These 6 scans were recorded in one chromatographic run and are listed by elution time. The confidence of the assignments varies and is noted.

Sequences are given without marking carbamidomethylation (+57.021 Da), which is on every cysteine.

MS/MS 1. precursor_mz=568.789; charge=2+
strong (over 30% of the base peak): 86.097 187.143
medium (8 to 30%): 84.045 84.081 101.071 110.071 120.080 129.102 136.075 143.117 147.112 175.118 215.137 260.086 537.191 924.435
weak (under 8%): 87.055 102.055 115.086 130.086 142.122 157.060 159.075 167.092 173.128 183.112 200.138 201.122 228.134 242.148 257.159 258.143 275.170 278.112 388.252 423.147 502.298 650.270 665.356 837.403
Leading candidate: none found

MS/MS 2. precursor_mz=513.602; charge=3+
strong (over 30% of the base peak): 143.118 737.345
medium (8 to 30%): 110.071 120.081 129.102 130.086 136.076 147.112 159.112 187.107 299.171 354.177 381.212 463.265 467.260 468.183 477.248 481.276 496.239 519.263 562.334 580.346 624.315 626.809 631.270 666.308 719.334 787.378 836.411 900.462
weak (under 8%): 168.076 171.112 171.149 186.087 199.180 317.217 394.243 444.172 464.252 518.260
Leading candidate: not identified

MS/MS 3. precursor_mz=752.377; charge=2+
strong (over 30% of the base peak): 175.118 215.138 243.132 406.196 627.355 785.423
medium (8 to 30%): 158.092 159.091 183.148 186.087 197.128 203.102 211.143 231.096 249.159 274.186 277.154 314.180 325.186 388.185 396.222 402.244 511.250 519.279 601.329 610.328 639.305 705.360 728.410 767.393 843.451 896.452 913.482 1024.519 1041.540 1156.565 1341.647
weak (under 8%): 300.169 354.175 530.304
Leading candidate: none found

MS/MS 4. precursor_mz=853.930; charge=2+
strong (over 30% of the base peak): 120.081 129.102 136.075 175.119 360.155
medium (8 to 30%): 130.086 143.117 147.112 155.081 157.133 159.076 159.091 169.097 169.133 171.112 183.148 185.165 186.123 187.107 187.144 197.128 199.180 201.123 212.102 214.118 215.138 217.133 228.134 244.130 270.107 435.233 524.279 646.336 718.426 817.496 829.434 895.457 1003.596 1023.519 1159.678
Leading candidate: no confident match

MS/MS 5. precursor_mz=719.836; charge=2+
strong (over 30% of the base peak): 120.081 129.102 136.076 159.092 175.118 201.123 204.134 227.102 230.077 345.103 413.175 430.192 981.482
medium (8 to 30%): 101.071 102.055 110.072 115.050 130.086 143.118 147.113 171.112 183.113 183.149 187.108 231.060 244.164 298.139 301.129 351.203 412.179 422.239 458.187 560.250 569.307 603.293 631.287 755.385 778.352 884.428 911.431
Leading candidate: unknown

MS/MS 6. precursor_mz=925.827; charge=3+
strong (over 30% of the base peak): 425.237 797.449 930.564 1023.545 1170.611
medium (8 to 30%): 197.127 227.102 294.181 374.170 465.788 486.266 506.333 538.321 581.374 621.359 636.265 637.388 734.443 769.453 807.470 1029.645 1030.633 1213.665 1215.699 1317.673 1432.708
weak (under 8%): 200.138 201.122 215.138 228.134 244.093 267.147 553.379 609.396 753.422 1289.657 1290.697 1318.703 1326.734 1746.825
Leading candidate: EIVLLSNDITHKAGSFGTREDVVFK
Estimated confidence: less likely
Fragment ions: 197.127: y3^2+ | 215.138: a2 | 294.181: y2 | 637.388: b6-18 | 769.453: b7

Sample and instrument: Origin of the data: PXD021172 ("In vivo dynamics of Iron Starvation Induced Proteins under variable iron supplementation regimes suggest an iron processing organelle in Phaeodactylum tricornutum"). The sample is from Phaeodactylum tricornutum. The sample: material: cells. Proteins were proteolysed with trypsin. Instrument | Q Exactive Plus.